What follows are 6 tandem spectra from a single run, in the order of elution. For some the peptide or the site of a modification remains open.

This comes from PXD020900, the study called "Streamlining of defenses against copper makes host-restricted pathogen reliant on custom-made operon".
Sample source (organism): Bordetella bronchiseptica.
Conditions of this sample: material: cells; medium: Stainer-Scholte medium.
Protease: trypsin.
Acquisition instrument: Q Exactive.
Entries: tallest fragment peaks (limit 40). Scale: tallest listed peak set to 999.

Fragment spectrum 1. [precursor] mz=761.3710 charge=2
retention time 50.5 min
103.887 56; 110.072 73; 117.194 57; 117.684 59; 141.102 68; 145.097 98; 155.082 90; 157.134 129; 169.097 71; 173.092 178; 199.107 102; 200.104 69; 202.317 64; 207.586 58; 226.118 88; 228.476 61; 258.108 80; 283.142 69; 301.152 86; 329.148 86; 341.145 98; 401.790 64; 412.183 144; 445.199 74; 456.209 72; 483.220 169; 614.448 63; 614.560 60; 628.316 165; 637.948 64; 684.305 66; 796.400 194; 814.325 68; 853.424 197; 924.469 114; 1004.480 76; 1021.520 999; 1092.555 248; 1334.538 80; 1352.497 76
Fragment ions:
- y6, 628.32
- y8 +PA, 796.40
- y9 +G, 853.42
- y10 +A, 924.47
- y11 +P, 1021.52
- y12 +A, 1092.56
- b2 +TA, 173.09
- y11-NH3, 1004.48
- b2-H2O, 155.08
- b4-H2O, 341.15
- b5-H2O, 412.18
- b6-H2O, 483.22
- a2, 145.10
- int AP-CO, 141.10
- int AP, 169.10
- int GAA, 200.10
- int PQ, 226.12
- int AEG, 258.11
- int PQG, 283.14
- int AEGA, 329.15
Assignment: TAEGAAPAGPAPQGNGR, 90%
Molecular formula: C62H100N22O23 | Measured neutral mass: 1520.727 Da | Order not fixed by the main ion series: T1-A2, E3-A5, P10-A11, P12-R17

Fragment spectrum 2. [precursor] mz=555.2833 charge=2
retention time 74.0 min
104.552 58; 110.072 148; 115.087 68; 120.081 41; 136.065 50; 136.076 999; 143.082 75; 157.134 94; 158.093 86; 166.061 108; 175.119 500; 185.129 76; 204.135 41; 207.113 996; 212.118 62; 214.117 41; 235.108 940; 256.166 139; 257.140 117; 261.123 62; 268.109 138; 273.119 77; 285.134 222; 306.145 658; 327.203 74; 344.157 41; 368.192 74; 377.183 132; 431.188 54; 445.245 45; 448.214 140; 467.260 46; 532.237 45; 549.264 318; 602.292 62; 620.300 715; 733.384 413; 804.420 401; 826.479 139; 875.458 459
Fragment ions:
- y1 +R, 175.12
- y4 +SAD, 448.21
- y5 +T, 549.26
- y6 +A, 620.30
- y7 +L, 733.38
- y8 +A, 804.42
- y9 +A, 875.46
- b2 +AY, 235.11
- b3 +A, 306.15
- b4 +A, 377.18
- y1-NH3, 158.09
- y2-NH3, 273.12
- y3-NH3, 344.16
- y4-NH3, 431.19
- y5-NH3, 532.24
- y6-H2O, 602.29
- a2, 207.11
- int AA-CO, 115.09
- int AA, 143.08
- int AL-CO, 157.13
- int AL, 185.13
- int AAL, 256.17
- int AALA, 327.20
- Y immonium, 136.08
Assignment: AYAALATSADR, 99%
Molecular formula: C47H76N14O17 | Measured neutral mass: 1108.552 Da | Order not fixed by the main ion series: A1-Y2, S8-D10

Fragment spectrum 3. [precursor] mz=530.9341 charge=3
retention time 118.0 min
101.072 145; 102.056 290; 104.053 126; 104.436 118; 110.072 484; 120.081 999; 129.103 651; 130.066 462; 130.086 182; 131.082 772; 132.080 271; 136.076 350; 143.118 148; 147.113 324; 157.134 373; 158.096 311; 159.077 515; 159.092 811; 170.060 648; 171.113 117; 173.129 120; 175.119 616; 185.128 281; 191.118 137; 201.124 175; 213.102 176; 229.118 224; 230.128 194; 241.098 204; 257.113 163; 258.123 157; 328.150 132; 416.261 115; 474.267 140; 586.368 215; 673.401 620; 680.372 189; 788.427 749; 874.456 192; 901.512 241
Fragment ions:
- y1 +R, 175.12
- y6, 680.37
- y8 +GH, 874.46
- b2 +WA, 258.12
- a2, 230.13
- Q immonium, 101.07
- M immonium, 104.05
- H immonium, 110.07
- Y immonium, 136.08
- W immonium, 159.09
Assignment: WALAQM(ox)GHTALGYR, 90%
Molecular formula: C71H107N21O19S | Measured neutral mass: 1589.780 Da | Order not fixed by the main ion series: W1-A2, L3-M6, G7-H8, T9-Y13

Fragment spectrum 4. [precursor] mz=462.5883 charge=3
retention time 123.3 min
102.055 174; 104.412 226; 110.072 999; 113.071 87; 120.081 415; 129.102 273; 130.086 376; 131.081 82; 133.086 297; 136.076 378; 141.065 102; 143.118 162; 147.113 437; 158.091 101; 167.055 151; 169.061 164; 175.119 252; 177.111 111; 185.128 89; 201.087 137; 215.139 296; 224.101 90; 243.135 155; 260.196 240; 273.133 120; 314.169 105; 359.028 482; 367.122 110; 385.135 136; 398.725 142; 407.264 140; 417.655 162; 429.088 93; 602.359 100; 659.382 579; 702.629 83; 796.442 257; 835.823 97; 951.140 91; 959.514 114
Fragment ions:
- y1 +R, 175.12
- y6, 602.36
- y7 +G, 659.38
- y8 +H, 796.44
- y8²⁺, 398.73
- y9 +Y, 959.51
- b2 +IE, 243.14
- b3 +A, 314.17
- y1-NH3, 158.09
- a2, 215.14
- int AL, 185.13
- int EA, 201.09
- E immonium, 102.06
- H immonium, 110.07
- Y immonium, 136.08
Assignment: IEALYHGSLGGLR, 99%
Molecular formula: C62H100N18O18 | Measured neutral mass: 1384.743 Da | Order not fixed by the main ion series: I1-E2, S8-L12

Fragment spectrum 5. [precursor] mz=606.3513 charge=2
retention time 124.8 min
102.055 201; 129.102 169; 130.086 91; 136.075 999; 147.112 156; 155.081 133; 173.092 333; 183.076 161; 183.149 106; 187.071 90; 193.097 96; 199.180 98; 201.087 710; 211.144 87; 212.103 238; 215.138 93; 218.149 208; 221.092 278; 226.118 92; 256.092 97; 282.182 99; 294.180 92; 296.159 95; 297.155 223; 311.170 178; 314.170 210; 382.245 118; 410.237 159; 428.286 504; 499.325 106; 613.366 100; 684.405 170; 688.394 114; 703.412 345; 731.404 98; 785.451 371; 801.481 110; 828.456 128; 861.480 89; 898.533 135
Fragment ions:
- y1 +K, 147.11
- y2 +A, 218.15
- y4 +PI, 428.29
- y5 +A, 499.33
- y6 +N, 613.37
- y7 +A, 684.41
- y8 +T, 785.45
- y9 +L, 898.53
- b2 +EA, 201.09
- b3 +L, 314.17
- y1-H2O, 129.10
- y1-NH3, 130.09
- b2-H2O, 183.08
- b3-H2O, 296.16
- a1, 102.06
- a2, 173.09
- int PI-CO, 183.15
- int PI, 211.14
- int LT, 215.14
- int API, 282.18
Assignment: EALLTANAPIAK, 99%
Molecular formula: C54H94N14O17 | Measured neutral mass: 1210.688 Da | Order not fixed by the main ion series: E1-A2, P9-I10

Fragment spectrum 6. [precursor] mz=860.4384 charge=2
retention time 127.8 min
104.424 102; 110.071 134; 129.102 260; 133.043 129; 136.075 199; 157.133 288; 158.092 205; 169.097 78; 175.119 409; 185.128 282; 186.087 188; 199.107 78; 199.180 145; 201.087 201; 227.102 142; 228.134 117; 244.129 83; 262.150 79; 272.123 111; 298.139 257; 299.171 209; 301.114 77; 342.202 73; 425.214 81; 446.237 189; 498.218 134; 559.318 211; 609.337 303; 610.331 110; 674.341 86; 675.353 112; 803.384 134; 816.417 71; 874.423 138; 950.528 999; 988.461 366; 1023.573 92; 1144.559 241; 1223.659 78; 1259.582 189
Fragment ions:
- y1 +R, 175.12
- y2 +S, 262.15
- y3 +Y, 425.21
- y5 +HI, 675.35
- y1-NH3, 158.09
- a2, 199.18
- H immonium, 110.07
- C(cam) immonium, 133.04
- Y immonium, 136.08
Assignment: LLC(cam)QGM(ox)VLNHIYSR, 75%
Measured neutral mass: 1718.862 Da